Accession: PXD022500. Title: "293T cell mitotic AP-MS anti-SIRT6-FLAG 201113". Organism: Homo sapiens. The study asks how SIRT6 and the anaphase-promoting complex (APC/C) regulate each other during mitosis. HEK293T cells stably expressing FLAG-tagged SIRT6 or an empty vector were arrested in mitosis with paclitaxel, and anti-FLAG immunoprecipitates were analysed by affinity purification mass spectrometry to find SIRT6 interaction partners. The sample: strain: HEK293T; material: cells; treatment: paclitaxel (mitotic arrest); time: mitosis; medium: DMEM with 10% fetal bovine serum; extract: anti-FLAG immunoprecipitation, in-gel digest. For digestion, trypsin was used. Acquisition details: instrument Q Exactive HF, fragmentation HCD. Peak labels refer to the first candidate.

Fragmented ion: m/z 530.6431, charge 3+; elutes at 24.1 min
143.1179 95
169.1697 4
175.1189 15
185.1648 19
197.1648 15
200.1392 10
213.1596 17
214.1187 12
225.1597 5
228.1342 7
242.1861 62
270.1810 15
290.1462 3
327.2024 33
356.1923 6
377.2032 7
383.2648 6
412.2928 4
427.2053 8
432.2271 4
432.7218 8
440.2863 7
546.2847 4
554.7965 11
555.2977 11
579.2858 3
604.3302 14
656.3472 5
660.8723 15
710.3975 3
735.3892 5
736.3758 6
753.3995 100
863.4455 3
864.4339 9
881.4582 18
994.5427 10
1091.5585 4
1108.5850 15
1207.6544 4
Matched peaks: y6 at 753.3995, a1 at 143.1179, a2 at 242.1861, int IVN at 327.2024, int VI-CO at 185.1648, y7 at 881.4582, int VI at 213.1596, y1 at 175.1189, b2 at 270.1810, y9 at 1108.5850, y11++ at 660.8723, y10++ at 604.3302, int VN at 214.1187, y4 at 555.2977, y9++ at 554.7965, int NL-CO at 200.1392, y8 at 994.5427, y7-NH3 at 864.4339, y3 at 427.2053, y7-NH3++ at 432.7218, int NL at 228.1342, y6++ at 377.2032, int IVNL at 440.2863, y6-NH3 at 736.3758, int NLQ at 356.1923, b3 at 383.2648, y5 at 656.3472, y6-H2O at 735.3892, y9-NH3++ at 546.2847, y7-H2O++ at 432.2271, y9-NH3 at 1091.5585, y10 at 1207.6544, y2 at 290.1462, int PTKHD at 579.2858, y7-H2O at 863.4455
Possible identities:
1. [+57.0215]-LVIVNLQPTKHDR (70%)
Measured neutral mass: 1588.907 Da